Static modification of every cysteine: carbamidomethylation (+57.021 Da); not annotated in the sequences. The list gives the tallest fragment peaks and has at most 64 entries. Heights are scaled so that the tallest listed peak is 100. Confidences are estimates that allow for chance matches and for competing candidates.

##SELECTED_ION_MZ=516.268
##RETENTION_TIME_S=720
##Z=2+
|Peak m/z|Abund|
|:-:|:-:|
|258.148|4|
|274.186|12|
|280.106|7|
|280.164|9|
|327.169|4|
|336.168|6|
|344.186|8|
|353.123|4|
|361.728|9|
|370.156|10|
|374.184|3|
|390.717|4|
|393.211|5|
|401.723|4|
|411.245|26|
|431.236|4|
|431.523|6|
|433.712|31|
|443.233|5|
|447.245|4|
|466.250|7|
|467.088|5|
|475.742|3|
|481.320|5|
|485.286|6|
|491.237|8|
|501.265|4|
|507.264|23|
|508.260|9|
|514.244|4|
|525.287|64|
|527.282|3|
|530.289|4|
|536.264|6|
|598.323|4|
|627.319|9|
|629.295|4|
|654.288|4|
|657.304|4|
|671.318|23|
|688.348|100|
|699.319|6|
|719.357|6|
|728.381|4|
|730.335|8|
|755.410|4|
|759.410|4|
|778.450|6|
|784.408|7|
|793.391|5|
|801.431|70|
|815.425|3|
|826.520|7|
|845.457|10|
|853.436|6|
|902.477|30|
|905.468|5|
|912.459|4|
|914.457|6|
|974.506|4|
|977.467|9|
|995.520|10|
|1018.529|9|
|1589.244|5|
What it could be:
- ETLYNHVR (confidence 0.99)
Elemental formula: C45H70N14O14
Share of listed intensity explained: 54%
Peaks accounted for:
ion	m/z
y2	274.186
y5-NH3++	336.168
y3	411.245
y7-NH3++	443.233
p-H2O++	507.264
y4-NH3	508.260
y4	525.287
y5-NH3	671.318
y5	688.348
y6-NH3	784.408
y6	801.431
y7	902.477

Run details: The proteins underwent trypsin digestion. Data acquired on timsTOF Pro.